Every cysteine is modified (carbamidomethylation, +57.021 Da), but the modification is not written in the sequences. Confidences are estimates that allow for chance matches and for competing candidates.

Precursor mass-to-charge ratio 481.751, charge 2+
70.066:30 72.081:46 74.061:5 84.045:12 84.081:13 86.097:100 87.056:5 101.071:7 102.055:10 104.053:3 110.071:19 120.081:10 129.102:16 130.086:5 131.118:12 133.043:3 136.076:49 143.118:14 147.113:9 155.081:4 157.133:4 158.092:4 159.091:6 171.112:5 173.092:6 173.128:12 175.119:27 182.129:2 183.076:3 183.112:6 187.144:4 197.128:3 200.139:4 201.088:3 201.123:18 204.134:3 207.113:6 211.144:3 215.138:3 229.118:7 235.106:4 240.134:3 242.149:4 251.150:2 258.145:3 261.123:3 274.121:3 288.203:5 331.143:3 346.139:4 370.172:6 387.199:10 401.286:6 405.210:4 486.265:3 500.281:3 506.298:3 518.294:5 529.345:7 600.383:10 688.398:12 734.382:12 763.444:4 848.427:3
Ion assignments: imm. P at 70.066; imm. V at 72.081; imm. E-H2O at 84.045; imm. L/I at 86.097; imm. E at 102.055; imm. F at 120.081; y1-NH3 at 158.092; y1 at 175.119; a2 at 201.123; internal SF-CO at 207.113; internal IP at 211.144; b2 at 229.118; internal SF at 235.106; y3-NH3 at 370.172; y3 at 387.199; y4 at 500.281; y6 at 734.382
Leading candidate: VESFIPDR
Match probability: 0.95
Modifications: none; Formula: C43H67N11O14; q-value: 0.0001; From protein: Insulin like 6 (INSL6, A0AC11B8L6); Protein positions: 67-74; Observed mass: 961.487 Da

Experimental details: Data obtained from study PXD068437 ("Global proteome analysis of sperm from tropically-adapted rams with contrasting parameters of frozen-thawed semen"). Sampled organism(s): Ovis aries. Sample conditions: strain: hair sheep. The protease here was trypsin. Analysis was carried out on Q Exactive Plus.